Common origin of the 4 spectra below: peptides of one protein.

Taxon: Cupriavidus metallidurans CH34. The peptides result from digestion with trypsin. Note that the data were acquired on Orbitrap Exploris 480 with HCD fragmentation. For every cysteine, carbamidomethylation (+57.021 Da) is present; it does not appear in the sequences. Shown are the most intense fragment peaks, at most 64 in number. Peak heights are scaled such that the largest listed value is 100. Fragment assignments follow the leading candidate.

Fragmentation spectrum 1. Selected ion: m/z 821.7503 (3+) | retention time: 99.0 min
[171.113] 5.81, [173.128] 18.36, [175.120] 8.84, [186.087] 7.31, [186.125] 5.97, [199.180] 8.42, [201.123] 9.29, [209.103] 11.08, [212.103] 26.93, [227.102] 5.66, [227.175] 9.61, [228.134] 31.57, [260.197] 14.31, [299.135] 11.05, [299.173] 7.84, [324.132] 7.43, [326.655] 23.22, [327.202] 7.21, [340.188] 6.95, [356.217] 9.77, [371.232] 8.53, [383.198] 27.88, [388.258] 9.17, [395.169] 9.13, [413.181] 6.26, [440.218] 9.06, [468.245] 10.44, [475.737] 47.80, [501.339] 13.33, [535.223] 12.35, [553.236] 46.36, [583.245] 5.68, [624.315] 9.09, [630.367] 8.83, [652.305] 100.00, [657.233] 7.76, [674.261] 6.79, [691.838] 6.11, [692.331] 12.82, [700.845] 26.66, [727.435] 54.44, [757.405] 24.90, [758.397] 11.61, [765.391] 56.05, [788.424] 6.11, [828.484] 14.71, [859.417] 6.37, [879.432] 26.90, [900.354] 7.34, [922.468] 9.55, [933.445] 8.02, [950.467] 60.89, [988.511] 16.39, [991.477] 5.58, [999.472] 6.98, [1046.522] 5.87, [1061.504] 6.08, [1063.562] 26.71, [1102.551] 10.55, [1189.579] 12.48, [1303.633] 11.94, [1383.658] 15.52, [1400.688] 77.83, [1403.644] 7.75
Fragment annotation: 260.197 -> y2 +LK; 388.258 -> y3 +Q; 501.339 -> y4 +L; 727.435 -> y6 +PE; 828.484 -> y7 +T; 988.511 -> y8 +C; 1102.551 -> y9 +N; 1189.579 -> y10 +S; 1303.633 -> y11 +N; 1400.688 -> y12 +P; 700.845 -> y12^2; 209.103 -> b2 +HA; 324.132 -> b3 +D; 395.169 -> b4 +A; 553.236 -> b6 +SA; 652.305 -> b7 +V; 326.655 -> b7^2; 765.391 -> b8 +L; 383.198 -> b8^2; 879.432 -> b9 +N; 440.218 -> b9^2; 950.467 -> b10 +A; 475.737 -> b10^2; 1063.562 -> b11 +L; 371.232 -> y3-17; 1383.658 -> y12-17; 691.838 -> y12-18^2; 692.331 -> y12-17^2; 535.223 -> b6-18; 933.445 -> b10-17; 1046.522 -> b11-17; 922.468 -> a10; 171.113 -> internal AV; 186.087 -> internal NA; 212.103 -> internal PN; 227.102 -> internal PE; 228.134 -> internal LN; 299.135 -> internal PNS; 299.173 -> internal LNA; 327.202 -> internal VLN; 340.188 -> internal PEL; 413.181 -> internal PNSN; 468.245 -> internal PELQ
Proposed peptide: HADASAVLNALPNSNCTPELQLK - near certain, 99%

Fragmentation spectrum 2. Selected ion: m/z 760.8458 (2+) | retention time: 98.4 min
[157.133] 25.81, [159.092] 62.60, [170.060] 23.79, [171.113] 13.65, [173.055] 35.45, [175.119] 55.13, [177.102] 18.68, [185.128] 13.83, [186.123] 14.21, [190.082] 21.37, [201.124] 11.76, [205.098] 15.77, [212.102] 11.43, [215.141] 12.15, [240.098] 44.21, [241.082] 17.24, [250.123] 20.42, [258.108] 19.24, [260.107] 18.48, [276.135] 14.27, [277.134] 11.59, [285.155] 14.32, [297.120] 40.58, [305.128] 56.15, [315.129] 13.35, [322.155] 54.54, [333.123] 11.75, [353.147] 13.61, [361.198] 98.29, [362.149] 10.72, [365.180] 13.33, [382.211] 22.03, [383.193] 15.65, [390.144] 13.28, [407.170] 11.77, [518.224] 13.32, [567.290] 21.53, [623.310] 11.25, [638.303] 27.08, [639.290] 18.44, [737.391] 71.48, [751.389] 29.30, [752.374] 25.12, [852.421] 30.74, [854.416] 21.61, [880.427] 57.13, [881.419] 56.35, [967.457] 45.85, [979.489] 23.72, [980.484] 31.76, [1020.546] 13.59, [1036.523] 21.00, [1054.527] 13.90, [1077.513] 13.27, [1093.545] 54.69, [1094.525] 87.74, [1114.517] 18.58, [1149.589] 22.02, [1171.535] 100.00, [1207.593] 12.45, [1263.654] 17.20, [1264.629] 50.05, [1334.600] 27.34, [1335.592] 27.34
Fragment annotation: 175.119 -> y1 +R; 567.290 -> y5; 737.391 -> y7 +GL; 852.421 -> y8 +D; 967.457 -> y9 +D; 1114.517 -> y10 +F; 1171.535 -> y11 +G; 1334.600 -> y12 +Y; 407.170 -> b3 +WYG; 322.155 -> a2; 159.092 -> imm(W); 1335.592 -> y12 isotope
Proposed peptide: WYGFDDGLYTGAR - near certain, 99%

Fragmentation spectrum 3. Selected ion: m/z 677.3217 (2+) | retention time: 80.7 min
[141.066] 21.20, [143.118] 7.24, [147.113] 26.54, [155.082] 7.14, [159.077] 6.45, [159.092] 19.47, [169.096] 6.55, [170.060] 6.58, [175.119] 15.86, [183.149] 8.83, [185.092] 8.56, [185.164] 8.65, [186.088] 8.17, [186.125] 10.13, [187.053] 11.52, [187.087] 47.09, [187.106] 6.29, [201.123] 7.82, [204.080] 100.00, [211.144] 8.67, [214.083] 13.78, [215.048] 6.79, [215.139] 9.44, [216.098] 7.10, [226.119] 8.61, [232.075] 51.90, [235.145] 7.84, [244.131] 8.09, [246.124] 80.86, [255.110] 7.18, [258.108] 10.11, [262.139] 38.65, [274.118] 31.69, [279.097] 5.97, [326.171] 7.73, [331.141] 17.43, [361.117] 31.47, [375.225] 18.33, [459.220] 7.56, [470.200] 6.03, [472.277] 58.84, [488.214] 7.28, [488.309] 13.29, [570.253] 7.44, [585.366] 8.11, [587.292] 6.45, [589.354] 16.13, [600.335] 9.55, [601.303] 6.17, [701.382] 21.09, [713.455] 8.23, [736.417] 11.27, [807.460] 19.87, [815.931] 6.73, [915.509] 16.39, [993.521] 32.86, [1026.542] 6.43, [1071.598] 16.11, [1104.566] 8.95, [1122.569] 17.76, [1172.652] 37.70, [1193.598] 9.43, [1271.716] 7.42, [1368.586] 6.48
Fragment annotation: 147.113 -> y1 +K; 262.139 -> y2 +D; 375.225 -> y3 +L; 488.309 -> y4 +L; 589.354 -> y5 +T; 736.417 -> y6 +F; 807.460 -> y7 +A; 993.521 -> y9 +GE; 1122.569 -> y10 +E; 1193.598 -> y11 +A; 232.075 -> b2 +CA; 361.117 -> b3 +E; 244.131 -> y2-18; 1104.566 -> y10-18; 204.080 -> a2; 258.108 -> internal AEG
Proposed peptide: CAEGEAFTLLDK - near certain, 99%
Apparently also in the isolation window: SWGASGTNVTGVSDKLPLDK (3+), giving 274.118 -> b2; 331.141 -> b3; 472.277 -> y4; 713.455 -> y6; 915.509 -> y8; 1071.598 -> y10; 1172.652 -> y11; 1271.716 -> y12

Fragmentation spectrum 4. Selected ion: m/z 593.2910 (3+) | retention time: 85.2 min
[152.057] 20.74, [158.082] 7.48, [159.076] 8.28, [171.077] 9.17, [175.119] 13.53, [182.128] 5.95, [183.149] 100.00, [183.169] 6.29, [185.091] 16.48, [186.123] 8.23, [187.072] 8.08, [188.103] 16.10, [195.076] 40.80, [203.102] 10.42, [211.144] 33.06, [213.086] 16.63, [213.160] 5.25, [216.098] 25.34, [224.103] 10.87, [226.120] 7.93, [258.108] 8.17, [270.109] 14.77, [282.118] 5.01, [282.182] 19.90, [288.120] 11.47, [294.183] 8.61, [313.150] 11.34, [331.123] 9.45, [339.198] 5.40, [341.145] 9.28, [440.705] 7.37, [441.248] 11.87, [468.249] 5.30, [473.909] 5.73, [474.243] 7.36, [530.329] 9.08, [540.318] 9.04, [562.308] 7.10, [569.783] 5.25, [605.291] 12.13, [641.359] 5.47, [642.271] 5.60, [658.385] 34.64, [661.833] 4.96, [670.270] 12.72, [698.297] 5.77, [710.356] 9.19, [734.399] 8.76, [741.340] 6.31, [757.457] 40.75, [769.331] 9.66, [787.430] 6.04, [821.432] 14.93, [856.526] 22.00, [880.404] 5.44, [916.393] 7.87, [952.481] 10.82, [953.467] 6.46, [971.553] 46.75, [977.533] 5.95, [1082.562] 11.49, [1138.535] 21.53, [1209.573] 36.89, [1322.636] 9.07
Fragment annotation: 294.183 -> y2 +FK; 441.248 -> y3 +F; 540.318 -> y4 +V; 734.399 -> y6 +GH; 821.432 -> y7 +S; 952.481 -> y8 +M; 1138.535 -> y10 +GE; 1209.573 -> y11 +A; 605.291 -> y11^2; 661.833 -> y12^2 +I; 710.356 -> y13^2 +P; 288.120 -> b3 +ETG; 213.086 -> b2-18; 270.109 -> b3-18; 341.145 -> b4-18; 203.102 -> a2; 226.120 -> internal GAP; 258.108 -> internal AGE; 282.118 -> internal SGH; 282.182 -> internal API; 468.249 -> internal PIAGE
Proposed peptide: ETGAPIAGEMSGHVFFK - near certain, 99%
Apparently also in the isolation window: NTDVVQEILR (2+), giving 175.119 -> y1; 216.098 -> b2; 331.123 -> b3; 530.329 -> y4; 658.385 -> y5; 757.457 -> y6; 856.526 -> y7; 971.553 -> y8

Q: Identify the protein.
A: Phosphomannomutase (cpsG, Q1LJT7).

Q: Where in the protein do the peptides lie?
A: ETGAPIAGEMSGHVFFK (315-331), WYGFDDGLYTGAR (334-346), HADASAVLNALPNSNCTPELQLK (354-376), CAEGEAFTLLDK (377-388).

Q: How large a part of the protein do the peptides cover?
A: 14% of the protein: 65 of 461 residues.